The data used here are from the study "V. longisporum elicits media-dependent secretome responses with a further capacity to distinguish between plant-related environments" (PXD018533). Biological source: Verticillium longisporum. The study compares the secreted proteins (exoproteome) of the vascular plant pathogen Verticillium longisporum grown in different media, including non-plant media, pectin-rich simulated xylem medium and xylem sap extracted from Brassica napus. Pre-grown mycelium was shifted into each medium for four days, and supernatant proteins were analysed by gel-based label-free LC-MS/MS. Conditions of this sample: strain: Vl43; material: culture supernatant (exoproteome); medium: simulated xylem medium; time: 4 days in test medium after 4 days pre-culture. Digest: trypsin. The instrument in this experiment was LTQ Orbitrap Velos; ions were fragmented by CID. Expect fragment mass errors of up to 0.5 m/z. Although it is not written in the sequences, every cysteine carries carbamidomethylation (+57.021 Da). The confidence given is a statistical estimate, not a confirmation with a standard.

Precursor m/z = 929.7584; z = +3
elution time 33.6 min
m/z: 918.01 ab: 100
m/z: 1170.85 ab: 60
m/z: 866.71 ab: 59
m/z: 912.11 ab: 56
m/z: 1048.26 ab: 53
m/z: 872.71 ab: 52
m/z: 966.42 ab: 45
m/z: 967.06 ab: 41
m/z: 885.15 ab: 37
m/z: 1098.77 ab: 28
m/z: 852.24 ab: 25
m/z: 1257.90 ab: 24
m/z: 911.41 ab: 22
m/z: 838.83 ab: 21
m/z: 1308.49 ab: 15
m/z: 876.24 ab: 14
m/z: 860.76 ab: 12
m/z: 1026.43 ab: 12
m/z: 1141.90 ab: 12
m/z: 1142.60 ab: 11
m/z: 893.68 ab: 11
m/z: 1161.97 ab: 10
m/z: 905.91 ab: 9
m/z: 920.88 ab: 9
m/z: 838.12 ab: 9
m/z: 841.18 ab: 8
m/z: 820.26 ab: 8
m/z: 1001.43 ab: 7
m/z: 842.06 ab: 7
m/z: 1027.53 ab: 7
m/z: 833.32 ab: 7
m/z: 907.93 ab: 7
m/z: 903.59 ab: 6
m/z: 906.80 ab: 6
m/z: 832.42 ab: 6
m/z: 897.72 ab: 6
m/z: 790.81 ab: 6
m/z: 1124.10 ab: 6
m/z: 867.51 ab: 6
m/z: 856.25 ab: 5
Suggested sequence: ATTCGSTYYTTAQVNAAANAACQHVR
Probability: 60%
Neutral mass: 2786.253 Da
Annotated peaks: 790.81 y15²⁺ | 832.42 y16-H2O²⁺ | 838.83 y23³⁺ | 841.18 y7 or y16²⁺ | 872.71 y24³⁺ or b17-H2O²⁺ | 907.93 b18-H2O²⁺ | 1026.43 y9 | 1027.53 y9 isotope | 1257.90 y23²⁺ or b24²⁺ | 1308.49 y24²⁺